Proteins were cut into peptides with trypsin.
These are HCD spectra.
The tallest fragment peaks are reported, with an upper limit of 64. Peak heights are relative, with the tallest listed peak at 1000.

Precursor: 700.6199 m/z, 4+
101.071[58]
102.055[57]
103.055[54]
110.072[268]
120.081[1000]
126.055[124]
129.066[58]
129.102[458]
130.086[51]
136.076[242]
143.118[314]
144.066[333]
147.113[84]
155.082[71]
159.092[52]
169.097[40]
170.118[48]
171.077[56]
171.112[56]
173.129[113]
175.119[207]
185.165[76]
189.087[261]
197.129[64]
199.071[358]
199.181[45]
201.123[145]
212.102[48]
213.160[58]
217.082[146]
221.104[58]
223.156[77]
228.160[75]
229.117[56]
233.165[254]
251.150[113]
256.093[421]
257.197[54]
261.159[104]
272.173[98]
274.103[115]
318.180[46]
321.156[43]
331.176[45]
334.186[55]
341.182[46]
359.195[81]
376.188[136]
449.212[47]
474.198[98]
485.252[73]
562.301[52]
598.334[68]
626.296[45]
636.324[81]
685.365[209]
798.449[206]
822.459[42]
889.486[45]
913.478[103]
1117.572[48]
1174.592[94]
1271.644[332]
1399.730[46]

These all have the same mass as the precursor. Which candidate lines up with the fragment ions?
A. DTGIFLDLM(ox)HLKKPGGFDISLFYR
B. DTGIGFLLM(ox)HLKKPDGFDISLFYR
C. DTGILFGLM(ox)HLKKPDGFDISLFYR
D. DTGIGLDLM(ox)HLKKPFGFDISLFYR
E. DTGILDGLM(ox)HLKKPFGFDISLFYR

The answer is A. b and y ions matched: 14 for A, 9 for B, 9 for C, 9 for D and 9 for E.

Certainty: high
Peak assignments: y1 (175.119), y3 (485.252), y4 (598.334), y5 (685.365), y6 (798.449), y7 (913.478), y9 (1117.572), y10 (1174.592), y11 (1271.644), y11^2 (636.324), y12 (1399.730), y15^2 (889.486), b2 (217.082), b3 (274.103), y2-17 (321.156), y5-18^2 (334.186), b2-18 (199.071), b3-18 (256.093), a2 (189.087), internal GI-28 (143.118), internal PG (155.082), internal GI (171.112), internal IS-28 (173.129), internal IS (201.123), internal PGG (212.102), internal HL-28 (223.156), internal LD (229.117), internal IF-28 (233.165), internal HL (251.150), internal KK (257.197), internal IF (261.159), internal GIF (318.180), internal FLD (376.188), internal PGGFD (474.198), H immonium (110.072), F immonium (120.081), Y immonium (136.076)